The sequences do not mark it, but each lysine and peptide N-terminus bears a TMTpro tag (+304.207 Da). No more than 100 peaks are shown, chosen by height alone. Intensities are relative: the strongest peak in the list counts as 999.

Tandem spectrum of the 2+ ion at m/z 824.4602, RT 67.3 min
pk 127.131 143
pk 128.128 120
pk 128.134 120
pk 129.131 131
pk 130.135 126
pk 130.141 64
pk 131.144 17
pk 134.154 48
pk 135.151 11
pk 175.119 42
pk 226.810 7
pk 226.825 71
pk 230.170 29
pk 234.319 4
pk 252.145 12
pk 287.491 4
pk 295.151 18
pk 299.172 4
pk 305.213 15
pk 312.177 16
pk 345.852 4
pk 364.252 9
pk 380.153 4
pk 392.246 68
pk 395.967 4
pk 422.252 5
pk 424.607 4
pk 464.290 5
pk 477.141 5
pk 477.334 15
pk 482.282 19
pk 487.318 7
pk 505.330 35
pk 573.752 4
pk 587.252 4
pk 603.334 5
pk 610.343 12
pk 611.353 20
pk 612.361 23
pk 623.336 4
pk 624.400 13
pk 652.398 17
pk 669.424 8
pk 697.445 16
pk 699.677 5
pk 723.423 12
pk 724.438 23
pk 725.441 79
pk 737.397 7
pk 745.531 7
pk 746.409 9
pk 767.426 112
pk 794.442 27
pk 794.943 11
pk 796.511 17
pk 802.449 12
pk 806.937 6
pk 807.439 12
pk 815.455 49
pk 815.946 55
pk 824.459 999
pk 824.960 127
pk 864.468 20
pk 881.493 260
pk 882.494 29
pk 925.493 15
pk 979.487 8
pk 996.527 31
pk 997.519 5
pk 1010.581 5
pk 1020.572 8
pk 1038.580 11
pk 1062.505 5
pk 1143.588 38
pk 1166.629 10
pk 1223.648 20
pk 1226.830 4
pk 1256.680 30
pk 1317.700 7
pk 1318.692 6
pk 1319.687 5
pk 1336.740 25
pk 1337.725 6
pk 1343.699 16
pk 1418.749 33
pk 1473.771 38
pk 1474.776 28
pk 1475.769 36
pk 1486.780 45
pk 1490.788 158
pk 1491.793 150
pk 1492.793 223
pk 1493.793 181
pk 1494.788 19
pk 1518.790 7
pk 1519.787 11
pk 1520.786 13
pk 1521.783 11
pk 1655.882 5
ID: SLFDGTLQGIHR - 99%
Mods: only the fixed ones
Molecular formula: C67[13C]7H119N19[15N]2O21
Monoisotopic mass: 1646.9065 Da
Share of listed intensity explained: 67%
Cleavages seen: 10 of 11
Observed mass: 1646.906 Da
Residues the ladder does not order: G5-T6
Fragment ions: 824.46 -> precursor²⁺, 881.49 -> y8, 127.13 -> tag reporter, 129.13 -> tag reporter, 824.96 -> precursor²⁺ iso1, 130.14 -> tag reporter, 128.13 -> tag reporter, 128.13 -> tag reporter, 767.43 -> b4, 392.25 -> b1, 130.14 -> tag reporter, 815.95 -> precursor-NH3²⁺, 815.46 -> precursor-H2O²⁺, 134.15 -> tag reporter, 175.12 -> y1, 1143.59 -> y10, 505.33 -> b2, 996.53 -> y9, 1256.68 -> y11, 882.49 -> y8 iso1, 1336.74 -> b10, 1223.65 -> b9, 864.47 -> y8-NH3, 482.28 -> y4, 295.15 -> y2-NH3, 131.14 -> tag reporter, 652.40 -> b3, 312.18 -> y2, 477.33 -> a2, 925.49 -> b6, 305.21 -> intact tag, 624.40 -> a3, 610.34 -> y5, 723.42 -> y6, 807.44 -> y7-NH3, 135.15 -> tag reporter, 1038.58 -> b7, 1166.63 -> b8, 364.25 -> a1, 979.49 -> y9-NH3, 1020.57 -> b7-H2O, 487.32 -> b2-H2O, 737.40 -> b11²⁺, 1010.58 -> a7, 299.17 -> internal LQG

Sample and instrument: The proteins had been digested by trypsin. Note that the instrument was Orbitrap Fusion Lumos.